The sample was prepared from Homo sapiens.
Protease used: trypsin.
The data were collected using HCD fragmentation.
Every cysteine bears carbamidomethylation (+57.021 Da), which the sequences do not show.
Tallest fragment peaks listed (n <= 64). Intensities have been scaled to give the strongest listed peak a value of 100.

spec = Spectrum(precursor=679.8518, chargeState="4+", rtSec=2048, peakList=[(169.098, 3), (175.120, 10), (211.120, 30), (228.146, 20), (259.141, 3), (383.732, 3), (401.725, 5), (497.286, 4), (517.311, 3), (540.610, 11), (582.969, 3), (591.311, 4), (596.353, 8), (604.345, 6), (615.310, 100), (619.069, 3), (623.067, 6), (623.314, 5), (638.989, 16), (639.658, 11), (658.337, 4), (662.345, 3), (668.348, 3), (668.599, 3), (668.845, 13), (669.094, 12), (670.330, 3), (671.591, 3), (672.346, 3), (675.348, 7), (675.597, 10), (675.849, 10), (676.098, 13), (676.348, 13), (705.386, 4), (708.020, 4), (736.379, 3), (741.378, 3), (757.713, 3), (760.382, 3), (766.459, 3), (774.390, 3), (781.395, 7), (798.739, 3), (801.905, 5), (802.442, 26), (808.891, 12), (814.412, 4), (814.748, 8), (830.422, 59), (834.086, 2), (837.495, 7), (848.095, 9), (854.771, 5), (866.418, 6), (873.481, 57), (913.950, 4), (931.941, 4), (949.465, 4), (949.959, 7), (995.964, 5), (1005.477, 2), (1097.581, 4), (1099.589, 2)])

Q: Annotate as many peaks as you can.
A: 175.120 [y1], 517.311 [y5], 604.345 [y6], 705.386 [y7], 802.442 [y8], 401.725 [y8++], 873.481 [y9], 540.610 [y15+++], 774.390 [y22+++], 830.422 [y24+++], 623.067 [y24++++], 228.146 [b2], 497.286 [b5], 596.353 [b6], 766.459 [b8], 383.732 [b8++], 837.495 [b9], 1097.581 [b11], 615.310 [b17+++], 638.989 [b18+++], 757.713 [b22+++], 781.395 [b23+++], 814.412 [b24+++], 848.095 [b25+++], 259.141 [y2-NH3], 736.379 [y14-NH3++], 801.905 [y15-NH3++], 866.418 [y16-NH3++], 931.941 [y17-NH3++], 995.964 [y19-NH3++], 211.120 [b2-NH3], 913.950 [b17-NH3++], 949.465 [b18-NH3++], 675.348 [precursor-H2O++++], 675.597 [precursor-NH3++++], 169.098 [internal-PA], 623.314 [y24++++ iso1], 675.849 [precursor-NH3++++ iso1], 676.098 [precursor-NH3++++ iso2], 676.348 [precursor-NH3++++ iso3], 814.748 [b24+++ iso1], 949.959 [b18-NH3++ iso1]

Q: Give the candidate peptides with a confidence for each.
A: ARPATVLGAMEMGRRMDAPTSAAVTR, very strong